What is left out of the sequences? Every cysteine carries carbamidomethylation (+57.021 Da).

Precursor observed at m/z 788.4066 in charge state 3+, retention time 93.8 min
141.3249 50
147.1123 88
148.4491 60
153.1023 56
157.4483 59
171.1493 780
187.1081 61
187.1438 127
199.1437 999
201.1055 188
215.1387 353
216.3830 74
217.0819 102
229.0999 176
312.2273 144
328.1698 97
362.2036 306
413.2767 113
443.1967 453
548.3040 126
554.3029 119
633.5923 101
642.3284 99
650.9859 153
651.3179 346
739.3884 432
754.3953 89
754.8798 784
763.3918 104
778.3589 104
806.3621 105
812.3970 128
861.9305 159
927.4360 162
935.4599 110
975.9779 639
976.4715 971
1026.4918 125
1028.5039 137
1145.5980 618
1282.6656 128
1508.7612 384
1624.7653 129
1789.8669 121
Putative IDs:
#1 VVITPMVDPEHPLSHYSVSQK	99%
Elemental formula: C106H167N27O32S; Precursor mass error: -0.5 ppm; Explained intensity: 77%; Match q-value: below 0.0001; Observed mass: 2362.198 Da; Stretches of unproven order: P9-E10, P12-L13, S14-Y16, S17-V18, S19-Q20
What each peak is: b2 (199.1437), y17 2+ M+1 (976.4715), y13 2+ (754.8798), a2 (171.1493), y17 2+ (975.9779), y10 (1145.5980), PMVD internal (443.1967), y13 (1508.7612), IT internal (215.1387), y3 (362.2036), PM-CO internal (201.1055), PM internal (229.0999), y16 2+ (927.4360), y15 2+ (861.9305), b3 (312.2273), y14 2+ (812.3970), y11 (1282.6656), IT-CO internal (187.1438), y5 (548.3040), y18 2+ (1026.4918), b4 (413.2767), y8 (935.4599), PMV internal (328.1698), y1 (147.1123), SV internal (187.1081)

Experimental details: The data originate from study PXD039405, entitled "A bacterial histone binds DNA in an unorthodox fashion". Experimental condition: organism: Bdellovibrio bacteriovorus; material: cells; extract: whole cell extract; method: Q Exactive, HCD, 120 min gradient. The peptides come from proteins digested with trypsin. Fragmentation = HCD.